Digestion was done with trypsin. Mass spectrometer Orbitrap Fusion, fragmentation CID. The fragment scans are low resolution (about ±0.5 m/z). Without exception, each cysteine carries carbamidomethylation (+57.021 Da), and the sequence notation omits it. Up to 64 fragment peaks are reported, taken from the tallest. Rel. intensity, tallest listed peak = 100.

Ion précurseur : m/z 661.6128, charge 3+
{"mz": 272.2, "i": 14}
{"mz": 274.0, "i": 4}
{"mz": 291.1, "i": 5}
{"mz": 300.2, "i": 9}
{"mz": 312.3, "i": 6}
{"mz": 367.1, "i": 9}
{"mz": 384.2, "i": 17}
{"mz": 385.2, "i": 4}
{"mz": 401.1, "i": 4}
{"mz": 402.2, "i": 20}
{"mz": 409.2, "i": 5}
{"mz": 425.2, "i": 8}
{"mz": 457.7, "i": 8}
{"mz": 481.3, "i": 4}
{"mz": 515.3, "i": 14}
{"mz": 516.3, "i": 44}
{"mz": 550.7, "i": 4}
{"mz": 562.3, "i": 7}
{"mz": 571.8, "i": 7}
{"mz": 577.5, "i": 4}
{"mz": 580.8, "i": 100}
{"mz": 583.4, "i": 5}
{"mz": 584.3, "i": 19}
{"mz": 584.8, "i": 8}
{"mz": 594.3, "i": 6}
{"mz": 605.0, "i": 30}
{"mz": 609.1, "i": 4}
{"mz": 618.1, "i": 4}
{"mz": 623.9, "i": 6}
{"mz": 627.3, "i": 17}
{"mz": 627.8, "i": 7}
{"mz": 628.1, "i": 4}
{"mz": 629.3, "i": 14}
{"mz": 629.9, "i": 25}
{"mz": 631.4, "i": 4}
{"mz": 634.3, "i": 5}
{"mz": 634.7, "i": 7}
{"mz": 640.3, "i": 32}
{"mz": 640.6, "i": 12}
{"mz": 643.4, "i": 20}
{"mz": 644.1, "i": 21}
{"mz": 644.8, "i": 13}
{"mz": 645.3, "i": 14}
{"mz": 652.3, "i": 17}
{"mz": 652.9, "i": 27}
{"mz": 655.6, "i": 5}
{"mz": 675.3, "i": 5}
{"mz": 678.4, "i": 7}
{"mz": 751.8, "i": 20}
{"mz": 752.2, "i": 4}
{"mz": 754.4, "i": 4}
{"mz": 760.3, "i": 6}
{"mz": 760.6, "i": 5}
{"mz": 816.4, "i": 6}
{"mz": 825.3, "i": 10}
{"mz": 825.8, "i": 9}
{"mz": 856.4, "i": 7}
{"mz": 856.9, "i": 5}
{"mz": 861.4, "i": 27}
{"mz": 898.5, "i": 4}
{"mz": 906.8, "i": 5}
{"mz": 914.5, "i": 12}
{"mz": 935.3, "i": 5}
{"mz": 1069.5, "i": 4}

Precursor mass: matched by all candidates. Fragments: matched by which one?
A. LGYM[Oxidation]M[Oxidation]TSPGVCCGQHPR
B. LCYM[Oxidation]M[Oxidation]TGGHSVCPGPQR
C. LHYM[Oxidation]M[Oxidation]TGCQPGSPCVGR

A, i.e. LGYM[Oxidation]M[Oxidation]TSPGVCCGQHPR. Matched b and y ions per candidate: 18 for A, 4 for B and 4 for C.

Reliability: confident
Annotation:
| m/z | ion |
|---|---|
| 272.2 | y(2) |
| 409.2 | y(3) |
| 481.3 | b(4) |
| 584.3 | y(10)^2 |
| 594.3 | y(5) |
| 605.0 | y(15)^3 |
| 627.8 | y(11)^2 |
| 678.4 | y(12)^2 |
| 751.8 | y(13)^2 |
| 754.4 | y(6) |
| 825.3 | y(14)^2 |
| 856.4 | b(15)^2 |
| 906.8 | y(15)^2 |
| 914.5 | y(7) |
| 935.3 | y(16)^2 |
| 1069.5 | b(10) |